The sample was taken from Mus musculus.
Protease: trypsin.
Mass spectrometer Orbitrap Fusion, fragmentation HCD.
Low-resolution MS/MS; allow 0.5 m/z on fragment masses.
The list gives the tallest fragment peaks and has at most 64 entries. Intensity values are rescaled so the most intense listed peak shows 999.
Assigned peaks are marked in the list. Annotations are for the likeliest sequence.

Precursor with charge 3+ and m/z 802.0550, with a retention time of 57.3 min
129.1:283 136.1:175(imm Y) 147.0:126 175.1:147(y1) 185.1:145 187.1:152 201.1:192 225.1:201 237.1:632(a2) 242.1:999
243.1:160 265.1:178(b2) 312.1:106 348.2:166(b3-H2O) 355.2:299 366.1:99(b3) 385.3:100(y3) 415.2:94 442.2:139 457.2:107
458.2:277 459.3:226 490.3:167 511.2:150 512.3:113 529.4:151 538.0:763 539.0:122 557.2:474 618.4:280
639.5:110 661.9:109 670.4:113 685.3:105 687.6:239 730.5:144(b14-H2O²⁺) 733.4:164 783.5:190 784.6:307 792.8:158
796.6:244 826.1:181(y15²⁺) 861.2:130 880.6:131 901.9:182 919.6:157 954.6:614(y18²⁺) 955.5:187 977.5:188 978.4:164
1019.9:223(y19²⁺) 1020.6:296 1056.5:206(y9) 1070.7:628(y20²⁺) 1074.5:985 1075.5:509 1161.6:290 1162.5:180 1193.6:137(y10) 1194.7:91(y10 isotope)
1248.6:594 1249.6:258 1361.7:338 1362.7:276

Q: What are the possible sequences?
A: TYTMGEASVASLHEDEQGIIPR
Estimated confidence: 99%

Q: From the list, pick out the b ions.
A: b2 and b3.

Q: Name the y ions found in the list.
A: y1, y3, y9, y10, y15, y18, y19 and y20.